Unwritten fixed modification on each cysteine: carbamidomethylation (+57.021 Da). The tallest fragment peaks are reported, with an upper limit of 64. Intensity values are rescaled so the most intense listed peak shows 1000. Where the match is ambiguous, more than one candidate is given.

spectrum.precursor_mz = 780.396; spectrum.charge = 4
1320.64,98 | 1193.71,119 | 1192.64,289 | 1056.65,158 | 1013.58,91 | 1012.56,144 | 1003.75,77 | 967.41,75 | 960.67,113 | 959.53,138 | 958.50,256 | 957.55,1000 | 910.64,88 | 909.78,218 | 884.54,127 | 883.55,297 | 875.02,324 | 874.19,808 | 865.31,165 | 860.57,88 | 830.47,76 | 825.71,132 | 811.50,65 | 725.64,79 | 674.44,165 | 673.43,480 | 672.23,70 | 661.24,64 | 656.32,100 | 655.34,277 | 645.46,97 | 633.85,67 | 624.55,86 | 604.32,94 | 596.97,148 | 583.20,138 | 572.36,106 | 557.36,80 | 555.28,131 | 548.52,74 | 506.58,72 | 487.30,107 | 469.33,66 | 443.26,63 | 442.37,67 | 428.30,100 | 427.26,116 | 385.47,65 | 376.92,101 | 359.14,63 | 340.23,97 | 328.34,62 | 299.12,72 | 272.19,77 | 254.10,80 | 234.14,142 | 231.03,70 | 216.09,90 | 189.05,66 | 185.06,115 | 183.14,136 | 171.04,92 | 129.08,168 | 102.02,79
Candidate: KAAATETPIETSTAPSLEGAPKETSETSVSK 99%
Modified residues: none; Calculated monoisotopic mass: 3117.5565 Da; Bonds covered: 12 of 30; Organism: Mus musculus
Peaks accounted for:
y(2)	234.14
y(9)	967.41
y(11)	1192.64
y(11)²⁺	596.97
y(13)	1320.64
y(14)²⁺	725.64
y(16)²⁺	825.71
y(17)²⁺	874.19
y(17)³⁺	583.20
y(18)²⁺	909.78
b(6)	572.36
b(7)	673.43
b(9)	883.55
b(9)²⁺	442.37
b(11)²⁺	557.36
y(1)-H2O	129.08
y(2)-H2O	216.09
b(2)-NH3	183.14
b(3)-NH3	254.10
b(6)-NH3	555.28
b(7)-H2O	655.34
b(10) or b(21)²⁺	1012.56
b(7) 13C	674.44
b(9) 13C	884.54
y(11) 13C	1193.71

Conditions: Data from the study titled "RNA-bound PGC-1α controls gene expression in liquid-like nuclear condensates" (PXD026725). The origin of the sample is Mus musculus. The study asks how the C-terminal domain of the transcriptional coactivator PGC-1α binds RNA and assembles protein complexes in muscle cells. Recombinant His-tagged PGC-1α CTD was used to pull down interacting proteins from C2C12 myotube nuclear extracts, with or without RNase treatment, against no-bait controls; TMT proteomics was also performed. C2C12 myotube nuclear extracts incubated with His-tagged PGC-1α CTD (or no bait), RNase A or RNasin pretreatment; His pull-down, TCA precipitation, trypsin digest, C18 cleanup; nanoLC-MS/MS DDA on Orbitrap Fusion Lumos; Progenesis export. Protein digestion was performed with trypsin. Fragment m/z values are accurate only to about 0.5.